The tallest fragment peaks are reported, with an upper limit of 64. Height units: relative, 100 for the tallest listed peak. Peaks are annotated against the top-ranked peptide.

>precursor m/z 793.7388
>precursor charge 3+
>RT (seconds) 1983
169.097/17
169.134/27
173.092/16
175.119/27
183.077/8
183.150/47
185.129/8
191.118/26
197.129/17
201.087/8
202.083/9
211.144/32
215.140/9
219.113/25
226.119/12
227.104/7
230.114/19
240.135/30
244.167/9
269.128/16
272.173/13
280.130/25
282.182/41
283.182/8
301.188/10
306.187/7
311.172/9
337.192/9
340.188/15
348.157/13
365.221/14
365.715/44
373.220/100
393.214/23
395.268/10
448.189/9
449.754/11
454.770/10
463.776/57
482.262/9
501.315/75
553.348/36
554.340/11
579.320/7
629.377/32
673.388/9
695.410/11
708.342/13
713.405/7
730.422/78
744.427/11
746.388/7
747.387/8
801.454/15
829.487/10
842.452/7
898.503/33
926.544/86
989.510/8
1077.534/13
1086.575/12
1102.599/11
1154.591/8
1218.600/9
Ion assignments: int AP 169.097 | int PV-CO 169.134 | a2 173.092 | y1 175.119 | b2-H2O 183.077 | int PL-CO 183.150 | int LA 185.129 | int PV 197.129 | b2 201.087 | int SN 202.083 | int PL 211.144 | int TQ 230.114 | b3-H2O 280.130 | int APL 282.182 | y5-H2O^2 306.187 | y6^2 365.715 | y3 373.220 | b4-H2O 393.214 | int PLAI 395.268 | int SNVM(+15.99) 448.189 | y8-H2O^2 454.770 | y8^2 463.776 | b5 482.262 | y4 501.315 | y5 629.377 | y6 730.422 | y7 829.487 | y8 926.544 | y9 1077.534
Call: EAPLAISNVM(+15.99)FLC(+47.98)PVTQKPTR (fairly confident, 90%)
Elemental formula: C103H171N27O33S2
Error: -1.2 ppm
Share of listed intensity explained: 65%
Bonds covered: 10 of 20
Residues whose order the peaks leave open: E1-A2, P3-A5, I6-L12, P19-T20

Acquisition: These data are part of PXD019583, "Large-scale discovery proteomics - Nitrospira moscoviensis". Derived from Nitrospira moscoviensis. Recorded for this sample: strain: M-1; genome: NZ_CP011801.1; material: cells; medium: NOB mineral salts medium with nitrite; setting: membrane bioreactor, steady state; extract: membrane protein fraction (DDM solubilised). The proteins were cleaved with trypsin. Run on Q Exactive.